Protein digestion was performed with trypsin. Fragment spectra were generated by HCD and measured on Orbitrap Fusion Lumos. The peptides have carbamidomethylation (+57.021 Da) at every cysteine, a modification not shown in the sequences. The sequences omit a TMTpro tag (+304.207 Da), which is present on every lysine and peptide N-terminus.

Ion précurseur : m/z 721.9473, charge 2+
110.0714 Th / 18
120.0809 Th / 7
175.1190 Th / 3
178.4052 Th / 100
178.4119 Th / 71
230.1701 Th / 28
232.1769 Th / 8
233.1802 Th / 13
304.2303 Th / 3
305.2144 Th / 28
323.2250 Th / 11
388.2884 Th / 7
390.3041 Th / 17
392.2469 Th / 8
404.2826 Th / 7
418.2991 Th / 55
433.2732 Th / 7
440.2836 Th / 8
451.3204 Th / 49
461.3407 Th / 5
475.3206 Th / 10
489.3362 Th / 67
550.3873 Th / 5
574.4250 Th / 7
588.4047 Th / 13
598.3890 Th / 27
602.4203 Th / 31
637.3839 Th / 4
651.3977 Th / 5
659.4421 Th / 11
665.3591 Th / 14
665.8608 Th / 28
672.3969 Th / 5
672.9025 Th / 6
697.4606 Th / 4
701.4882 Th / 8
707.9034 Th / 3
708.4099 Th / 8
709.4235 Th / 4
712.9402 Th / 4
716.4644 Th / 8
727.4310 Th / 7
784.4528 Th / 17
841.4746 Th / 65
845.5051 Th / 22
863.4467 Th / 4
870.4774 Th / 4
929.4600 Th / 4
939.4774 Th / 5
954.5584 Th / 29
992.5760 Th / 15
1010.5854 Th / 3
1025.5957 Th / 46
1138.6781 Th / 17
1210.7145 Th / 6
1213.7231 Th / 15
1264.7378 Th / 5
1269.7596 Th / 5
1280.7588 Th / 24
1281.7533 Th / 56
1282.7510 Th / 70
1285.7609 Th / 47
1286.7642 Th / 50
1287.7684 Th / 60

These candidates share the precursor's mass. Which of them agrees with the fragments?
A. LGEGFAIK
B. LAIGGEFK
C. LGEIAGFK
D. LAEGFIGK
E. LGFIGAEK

Result: B, LAIGGEFK. Per candidate, the matched b and y ions number 5 for A, 14 for B, 7 for C, 6 for D and 7 for E.

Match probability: 0.99
Ions assigned:
imm. F	120.0809
tag ion	305.2144
a1	390.3041
b1	418.2991
y1	451.3204
a2	461.3407
b2	489.3362
a3	574.4250
y2	598.3890
b3	602.4203
b4	659.4421
y3-18	709.4235
precursor-18^2	712.9402
b5	716.4644
y3	727.4310
y4	784.4528
y5	841.4746
b6	845.5051
y6	954.5584
b7	992.5760
y7	1025.5957